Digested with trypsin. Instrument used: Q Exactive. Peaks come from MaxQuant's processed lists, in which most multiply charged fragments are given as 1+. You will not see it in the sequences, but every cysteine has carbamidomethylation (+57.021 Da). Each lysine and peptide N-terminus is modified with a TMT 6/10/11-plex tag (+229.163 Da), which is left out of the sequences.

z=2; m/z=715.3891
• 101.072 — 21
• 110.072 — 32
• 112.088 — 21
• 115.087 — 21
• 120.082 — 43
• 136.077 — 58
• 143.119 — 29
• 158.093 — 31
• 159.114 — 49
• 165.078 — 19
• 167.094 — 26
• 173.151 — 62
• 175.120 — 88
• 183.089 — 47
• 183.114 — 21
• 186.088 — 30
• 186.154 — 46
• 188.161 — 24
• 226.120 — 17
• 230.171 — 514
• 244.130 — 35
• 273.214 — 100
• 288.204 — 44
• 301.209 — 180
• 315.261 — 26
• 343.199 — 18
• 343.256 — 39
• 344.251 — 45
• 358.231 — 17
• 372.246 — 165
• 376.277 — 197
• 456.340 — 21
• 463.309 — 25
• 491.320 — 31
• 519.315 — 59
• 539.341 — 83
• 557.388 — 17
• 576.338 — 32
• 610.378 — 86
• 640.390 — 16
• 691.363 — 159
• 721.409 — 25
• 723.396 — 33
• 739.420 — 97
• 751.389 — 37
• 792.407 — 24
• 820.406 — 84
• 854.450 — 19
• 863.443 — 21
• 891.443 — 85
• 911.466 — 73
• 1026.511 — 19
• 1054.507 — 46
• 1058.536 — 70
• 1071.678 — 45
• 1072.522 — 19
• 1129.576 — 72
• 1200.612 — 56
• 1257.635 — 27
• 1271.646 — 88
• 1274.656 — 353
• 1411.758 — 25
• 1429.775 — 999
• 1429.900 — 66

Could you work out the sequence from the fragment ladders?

The 2+ precursor ion, m/z 715.3891, has neutral mass 1428.764 Da.

y ladder, starting at 19.018 for water plus a proton, read from the C-terminus:
y1 376.277: +357.259 = K(+229.16)
y2 539.341: +163.064 = Y
y3 610.378: +71.037 = A
y4 739.420: +129.042 = a gap consistent with E
y5 854.450: +115.030 = D
y6 911.466: +57.016 = G
y7 1058.536: +147.070 = F
y8 1129.576: +71.040 = A
Intact peptide (MH+) less the final y ion: 300.19 = A with the terminal +229.16

For the b series, read from the N-terminus and start from a proton (1.007):
b1 301.209: +300.202 = A with the terminal +229.16
b2 372.246: +71.037 = A
b3 519.315: +147.069 = F
b4 576.338: +57.023 = G
b5 691.363: +115.025 = D
b6 820.406: +129.043 = a gap consistent with E
b7 891.443: +71.037 = A
b8 1054.507: +163.064 = Y
From the final b ion to the full peptide (MH+, water subtracted): 357.25 = K(+229.16)

These singly charged ions give only part of the sequence: AAFGD[129.043 Da]AYK.

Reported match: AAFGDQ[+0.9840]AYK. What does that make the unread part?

- Q[+0.9840]: calculated 129.043, observed 129.043
Peptide mass: 1428.765 Da (calculated).

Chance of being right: 99%
Annotated peaks: imm. F (120.082) | imm. Y (136.077) | intact tag (230.171) | a1 (273.214) | b1 (301.209) | a2 (344.251) | b2 (372.246) | y1 (376.277) | a3 (491.320) | b3 (519.315) | y2 (539.341) | b4 (576.338) | y3 (610.378) | b5 (691.363) | y4-H2O (721.409) | y4 (739.420) | a6 (792.407) | b6 (820.406) | y5 (854.450) | a7 (863.443) | b7 (891.443) | y6 (911.466) | a8 (1026.511) | b8 (1054.507) | y7 (1058.536) | y8 (1129.576) | prec (1429.775)